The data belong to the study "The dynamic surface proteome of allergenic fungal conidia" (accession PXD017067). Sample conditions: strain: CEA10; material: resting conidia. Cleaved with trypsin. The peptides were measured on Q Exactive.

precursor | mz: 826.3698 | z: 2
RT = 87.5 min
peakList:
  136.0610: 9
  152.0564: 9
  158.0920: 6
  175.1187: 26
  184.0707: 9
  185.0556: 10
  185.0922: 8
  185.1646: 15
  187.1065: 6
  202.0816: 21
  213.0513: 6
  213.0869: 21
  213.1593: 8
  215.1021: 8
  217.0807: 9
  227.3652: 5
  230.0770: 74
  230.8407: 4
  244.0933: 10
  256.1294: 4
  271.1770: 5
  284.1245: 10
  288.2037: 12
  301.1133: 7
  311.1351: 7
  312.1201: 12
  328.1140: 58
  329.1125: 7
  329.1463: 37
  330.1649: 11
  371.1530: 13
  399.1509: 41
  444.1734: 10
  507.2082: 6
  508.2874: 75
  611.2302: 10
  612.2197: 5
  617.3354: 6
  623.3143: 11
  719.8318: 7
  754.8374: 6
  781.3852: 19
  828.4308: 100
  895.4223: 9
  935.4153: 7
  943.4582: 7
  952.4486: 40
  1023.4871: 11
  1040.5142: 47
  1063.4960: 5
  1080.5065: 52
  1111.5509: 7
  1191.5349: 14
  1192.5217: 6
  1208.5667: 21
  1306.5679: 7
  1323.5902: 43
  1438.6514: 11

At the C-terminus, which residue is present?
R, that is, arginine.

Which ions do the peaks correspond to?
158.0920: y(1)-NH3 | 175.1187: y(1) | 187.1065: DV-CO internal | 202.0816: a(2) | 213.0513: b(2)-NH3 | 215.1021: DV internal | 230.0770: b(2) | 244.0933: DQ internal | 271.1770: y(2)-NH3 | 288.2037: y(2) | 301.1133: DQG internal | 311.1351: b(3)-H2O | 312.1201: b(3)-NH3 | 329.1463: b(3) | 444.1734: b(4) | 508.2874: y(4) | 612.2197: b(6)-NH3 | 623.3143: y(5) | 781.3852: y(7) | 895.4223: y(8) | 935.4153: y(9)-NH3 | 952.4486: y(9) | 1023.4871: y(10) | 1080.5065: y(11) | 1191.5349: y(12)-NH3 | 1208.5667: y(12) | 1306.5679: y(13)-NH3 | 1323.5902: y(13)

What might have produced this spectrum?
NDVDQGAGNSADGYIR
Reliability: almost certain, 99%

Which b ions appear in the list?
b2, b3 and b4.